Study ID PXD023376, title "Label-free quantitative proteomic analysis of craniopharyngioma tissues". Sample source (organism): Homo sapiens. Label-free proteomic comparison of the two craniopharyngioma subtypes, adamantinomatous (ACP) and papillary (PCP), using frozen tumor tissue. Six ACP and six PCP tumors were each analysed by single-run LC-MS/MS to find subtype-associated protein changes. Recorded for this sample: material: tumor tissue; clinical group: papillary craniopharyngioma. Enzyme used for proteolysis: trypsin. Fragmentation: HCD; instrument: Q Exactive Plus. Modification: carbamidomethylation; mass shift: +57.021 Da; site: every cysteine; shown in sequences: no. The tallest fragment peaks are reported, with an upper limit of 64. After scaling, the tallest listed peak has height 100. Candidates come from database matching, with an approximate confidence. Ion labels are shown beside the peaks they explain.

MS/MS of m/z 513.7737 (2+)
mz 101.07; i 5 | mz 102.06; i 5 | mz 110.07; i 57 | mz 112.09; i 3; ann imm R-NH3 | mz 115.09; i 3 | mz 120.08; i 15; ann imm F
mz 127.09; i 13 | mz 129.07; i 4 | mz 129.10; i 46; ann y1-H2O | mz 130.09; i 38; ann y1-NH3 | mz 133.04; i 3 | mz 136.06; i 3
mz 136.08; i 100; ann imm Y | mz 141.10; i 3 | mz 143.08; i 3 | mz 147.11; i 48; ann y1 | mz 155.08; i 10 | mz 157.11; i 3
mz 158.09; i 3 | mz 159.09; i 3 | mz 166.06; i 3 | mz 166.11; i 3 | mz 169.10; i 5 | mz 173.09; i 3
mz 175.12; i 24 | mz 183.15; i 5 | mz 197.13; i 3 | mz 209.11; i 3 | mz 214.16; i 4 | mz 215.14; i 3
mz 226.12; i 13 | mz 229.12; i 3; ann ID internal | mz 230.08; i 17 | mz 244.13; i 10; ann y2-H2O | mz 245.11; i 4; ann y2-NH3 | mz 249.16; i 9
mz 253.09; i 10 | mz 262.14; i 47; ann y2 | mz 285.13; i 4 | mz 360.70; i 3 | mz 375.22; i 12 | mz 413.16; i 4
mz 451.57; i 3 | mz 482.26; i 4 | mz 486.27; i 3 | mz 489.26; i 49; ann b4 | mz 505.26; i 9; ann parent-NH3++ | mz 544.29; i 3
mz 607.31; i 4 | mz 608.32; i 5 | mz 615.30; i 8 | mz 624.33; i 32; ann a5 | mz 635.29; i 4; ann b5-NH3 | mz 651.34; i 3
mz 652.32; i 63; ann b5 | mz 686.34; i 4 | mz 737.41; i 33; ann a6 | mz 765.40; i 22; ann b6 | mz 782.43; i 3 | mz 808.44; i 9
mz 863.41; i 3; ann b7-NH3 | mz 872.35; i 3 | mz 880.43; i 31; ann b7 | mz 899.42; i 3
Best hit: RFANYIDK
Confidence: confident
Next best: none found
Calculated monoisotopic mass: 1025.5294 Da
Precursor mass error: +3.3 ppm
Matched intensity: 65%
Bond coverage: 4 of 7
Source protein: Vimentin (VIM, P08670)
Taxon: Homo sapiens
Residues the ladder does not order: R1-N4